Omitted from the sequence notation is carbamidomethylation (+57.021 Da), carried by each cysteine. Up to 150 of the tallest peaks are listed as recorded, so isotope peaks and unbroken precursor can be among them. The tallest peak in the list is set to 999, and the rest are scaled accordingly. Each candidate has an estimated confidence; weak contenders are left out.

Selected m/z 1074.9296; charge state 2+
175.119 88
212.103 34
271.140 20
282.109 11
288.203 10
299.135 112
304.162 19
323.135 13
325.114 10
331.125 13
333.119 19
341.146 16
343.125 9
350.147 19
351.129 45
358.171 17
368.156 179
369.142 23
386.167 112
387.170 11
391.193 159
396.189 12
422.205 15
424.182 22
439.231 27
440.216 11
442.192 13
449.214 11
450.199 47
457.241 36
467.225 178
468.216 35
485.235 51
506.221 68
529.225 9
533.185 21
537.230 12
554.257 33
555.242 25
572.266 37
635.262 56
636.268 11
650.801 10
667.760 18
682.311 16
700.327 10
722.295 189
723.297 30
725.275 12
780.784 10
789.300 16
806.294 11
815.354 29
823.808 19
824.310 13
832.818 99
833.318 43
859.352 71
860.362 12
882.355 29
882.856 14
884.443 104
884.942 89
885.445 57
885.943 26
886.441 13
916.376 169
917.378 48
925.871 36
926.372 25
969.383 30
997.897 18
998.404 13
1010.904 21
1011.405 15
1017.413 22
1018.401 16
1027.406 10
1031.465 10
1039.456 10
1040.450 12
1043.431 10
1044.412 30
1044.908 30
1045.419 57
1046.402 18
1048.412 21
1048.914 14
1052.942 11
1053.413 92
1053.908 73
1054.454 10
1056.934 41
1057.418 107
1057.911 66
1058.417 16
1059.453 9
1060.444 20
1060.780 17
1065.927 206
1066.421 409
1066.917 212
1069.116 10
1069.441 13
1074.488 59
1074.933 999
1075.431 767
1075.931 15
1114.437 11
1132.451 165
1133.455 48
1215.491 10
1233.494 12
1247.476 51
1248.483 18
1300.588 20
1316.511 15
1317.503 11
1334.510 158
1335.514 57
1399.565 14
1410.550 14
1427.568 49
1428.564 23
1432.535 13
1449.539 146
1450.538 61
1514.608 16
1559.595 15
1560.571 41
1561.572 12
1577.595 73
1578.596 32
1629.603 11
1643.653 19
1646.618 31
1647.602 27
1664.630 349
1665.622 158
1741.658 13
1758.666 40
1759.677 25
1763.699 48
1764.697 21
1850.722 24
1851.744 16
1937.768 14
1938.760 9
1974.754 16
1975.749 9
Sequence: (+26.02)-QGSSVSQDSDSEGHSEDSER
Confidence in the match: 85%
Mods: an acetaldehyde adduct on the N-terminus | Theoretical neutral mass: 2147.8475 Da | Precursor mass error: -1.3 ppm | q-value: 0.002 | From protein: Filaggrin (FLG, P20930) | Order not fixed by the main ion series: none
Ions assigned:
175.119,y1
304.162,y2
391.193,y3
506.221,y4
635.262,y5
722.295,y6
859.352,y7
916.376,y8
1045.419,y9
1132.451,y10
1247.476,y11
1334.510,y12
667.760,y12++
1449.539,y13
725.275,y13++
1577.595,y14
789.300,y14++
1664.630,y15
832.818,y15++
1763.699,y16
882.355,y16++
1850.722,y17
925.871,y17++
1937.768,y18
969.383,y18++
997.897,y19++
212.103,b2
299.135,b3
386.167,b4
485.235,b5
572.266,b6
700.327,b7
815.354,b8
1017.413,b10
1233.494,b12
1427.568,b14
1514.608,b15
1643.653,b16
1758.666,b17
1974.754,b19
1027.406,y9-H2O
1114.437,y10-H2O
1316.511,y12-H2O
1559.595,y14-H2O
1560.571,y14-NH3
780.784,y14-NH3++
1646.618,y15-H2O
823.808,y15-H2O++
282.109,b3-NH3
368.156,b4-H2O
369.142,b4-NH3
467.225,b5-H2O
554.257,b6-H2O
555.242,b6-NH3
682.311,b7-H2O
1410.550,b14-NH3
1741.658,b17-NH3
271.140,a3
358.171,a4
457.241,a5
1399.565,a14
1065.927,precursor-H2O++
1066.421,precursor-NH3++
1074.933,precursor++
331.125,int. SQD
387.170,b4 isotope
636.268,y5 isotope
723.297,y6 isotope
824.310,y15-H2O++ isotope
833.318,y15++ isotope
860.362,y7 isotope
882.856,y16++ isotope
917.378,y8 isotope
926.372,y17++ isotope
998.404,y19++ isotope
1066.917,precursor-NH3++ isotope
1075.431,precursor++ isotope
1075.931,precursor++ 2nd isotope
1133.455,y10 isotope
1248.483,y11 isotope
1317.503,y12-H2O isotope
1335.514,y12 isotope
1428.564,b14 isotope
1450.538,y13 isotope
1561.572,y14-NH3 isotope
1578.596,y14 isotope
1665.622,y15 isotope
1759.677,b17 isotope
1764.697,y16 isotope
1938.760,y18 isotope
1975.749,b19 isotope

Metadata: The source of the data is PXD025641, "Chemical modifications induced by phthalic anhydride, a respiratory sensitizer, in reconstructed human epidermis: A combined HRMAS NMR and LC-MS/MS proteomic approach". Derived from Homo sapiens. Proteolytic enzyme: trypsin. Instrument = Q Exactive HF.